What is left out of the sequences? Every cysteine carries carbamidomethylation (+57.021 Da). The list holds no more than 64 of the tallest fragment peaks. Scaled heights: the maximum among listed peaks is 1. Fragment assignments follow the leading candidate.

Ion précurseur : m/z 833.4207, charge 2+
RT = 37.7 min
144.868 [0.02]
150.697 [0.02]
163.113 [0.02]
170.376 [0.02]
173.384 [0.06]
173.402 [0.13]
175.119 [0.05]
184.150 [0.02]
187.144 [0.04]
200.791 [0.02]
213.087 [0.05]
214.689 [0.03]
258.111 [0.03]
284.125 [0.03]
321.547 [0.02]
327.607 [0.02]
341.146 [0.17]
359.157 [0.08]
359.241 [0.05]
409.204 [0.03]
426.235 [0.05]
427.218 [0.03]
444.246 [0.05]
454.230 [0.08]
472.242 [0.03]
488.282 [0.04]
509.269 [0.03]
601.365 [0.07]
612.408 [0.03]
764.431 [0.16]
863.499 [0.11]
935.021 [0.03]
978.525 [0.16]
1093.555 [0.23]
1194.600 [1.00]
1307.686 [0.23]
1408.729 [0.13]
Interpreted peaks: 175.119 (y1+) | 258.111 (b3+) | 341.146 (b4-H2O+) | 359.157 (b4+) | 359.241 (y3+) | 444.246 (a5+) | 454.230 (b5-H2O+) | 472.242 (b5+) | 488.282 (y4+) | 601.365 (y5+) | 764.431 (y6+) | 863.499 (y7+) | 978.525 (y8+) | 1093.555 (y9+) | 1194.600 (y10+) | 1307.686 (y11+) | 1408.729 (y12+)
Putative peptide: GAETITDDVYLEALR
Match probability: 0.99
Backbone bonds with an ion: 11 of 14
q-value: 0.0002

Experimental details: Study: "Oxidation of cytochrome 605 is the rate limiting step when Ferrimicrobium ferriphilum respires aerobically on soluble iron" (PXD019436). Sample species: Ferrimicrobium acidiphilum DSM 19497. Experimental condition: run type: fraction series; strain: DSM 19497; material: cells; fraction: basic reverse phase fraction 07. Digestion protease: trypsin. How were the spectra acquired? On Orbitrap Fusion, using HCD.